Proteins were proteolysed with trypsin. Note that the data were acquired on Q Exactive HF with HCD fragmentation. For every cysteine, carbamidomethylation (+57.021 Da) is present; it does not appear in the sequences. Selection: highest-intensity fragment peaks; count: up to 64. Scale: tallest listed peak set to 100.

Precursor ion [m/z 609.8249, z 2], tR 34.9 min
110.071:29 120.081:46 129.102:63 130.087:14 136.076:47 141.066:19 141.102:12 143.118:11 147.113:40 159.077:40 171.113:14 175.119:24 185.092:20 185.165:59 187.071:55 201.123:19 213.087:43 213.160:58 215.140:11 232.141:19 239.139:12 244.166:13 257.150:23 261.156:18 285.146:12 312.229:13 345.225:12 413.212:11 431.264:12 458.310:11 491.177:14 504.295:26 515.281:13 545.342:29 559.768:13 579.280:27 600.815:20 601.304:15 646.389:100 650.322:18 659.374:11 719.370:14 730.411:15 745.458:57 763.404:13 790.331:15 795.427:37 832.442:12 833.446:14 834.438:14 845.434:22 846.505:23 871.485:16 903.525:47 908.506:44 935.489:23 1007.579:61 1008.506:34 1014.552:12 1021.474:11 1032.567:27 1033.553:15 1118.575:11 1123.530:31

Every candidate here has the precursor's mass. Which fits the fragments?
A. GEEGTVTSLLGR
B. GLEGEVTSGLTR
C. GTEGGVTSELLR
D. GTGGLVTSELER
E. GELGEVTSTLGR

GEEGTVTSLLGR, choice A. Totals of matched b and y ions: 11 for A, 2 for B, 2 for C, 3 for D and 5 for E.

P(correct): 90%
Peak labels:
- a2, 159.077
- y1, 175.119
- b2, 187.071
- y2, 232.141
- y3, 345.225
- y4, 458.310
- y5, 545.342
- precursor-H2O(2+), 600.815
- precursor-NH3(2+), 601.304
- y6, 646.389
- y7, 745.458
- y8, 846.505
- y9, 903.525
- y10-H2O, 1014.552
- y10, 1032.567